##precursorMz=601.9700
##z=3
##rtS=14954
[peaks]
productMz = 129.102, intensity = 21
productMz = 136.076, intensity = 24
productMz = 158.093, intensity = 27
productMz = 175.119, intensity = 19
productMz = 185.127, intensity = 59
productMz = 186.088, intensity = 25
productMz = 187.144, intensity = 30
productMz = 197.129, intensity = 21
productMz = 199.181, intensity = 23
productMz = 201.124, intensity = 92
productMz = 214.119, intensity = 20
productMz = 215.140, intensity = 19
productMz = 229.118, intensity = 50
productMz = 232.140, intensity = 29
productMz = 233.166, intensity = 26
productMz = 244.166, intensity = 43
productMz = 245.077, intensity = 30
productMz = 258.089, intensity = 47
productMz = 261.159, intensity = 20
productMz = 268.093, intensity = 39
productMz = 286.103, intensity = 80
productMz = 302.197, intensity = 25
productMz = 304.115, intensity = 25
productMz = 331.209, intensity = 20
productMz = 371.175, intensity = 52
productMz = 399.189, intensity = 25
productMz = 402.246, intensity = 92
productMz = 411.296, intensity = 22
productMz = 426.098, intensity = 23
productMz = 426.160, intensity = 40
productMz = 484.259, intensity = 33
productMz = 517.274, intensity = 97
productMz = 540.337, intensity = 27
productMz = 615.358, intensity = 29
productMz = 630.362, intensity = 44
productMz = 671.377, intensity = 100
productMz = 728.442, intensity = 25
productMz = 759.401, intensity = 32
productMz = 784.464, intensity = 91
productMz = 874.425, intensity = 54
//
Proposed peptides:
1. N(deam)APC(cam)ILFIDEIDAVGR | 55%
2. NAPC(cam)ILFIDEIDAVGR with an M+1 precursor | 40%
A deamidated peptide is hard to tell from a heavier isotope of the unmodified one.
From protein: Mitochondrial inner membrane m-AAA protease component AFG3L2 (AFG3L2, Q9Y4W6); Protein positions: 399-414; Measured neutral mass: 1802.888 Da
Annotation for the leading candidate: 158.09 y1-17, 175.12 y1, 232.14 y2, 331.21 y3, 371.18 int PC(cam)I, 402.25 y4, 484.26 int PC(cam)IL, 517.27 y5, 630.36 y6, 759.40 y7, 874.43 y8

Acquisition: This sample is of Homo sapiens origin. Experimental condition: material: eutopic endometrial stromal cells; method: SILAC spike-in standard, Q Exactive LC-MS/MS. Proteolysis: trypsin. Fragmented using HCD.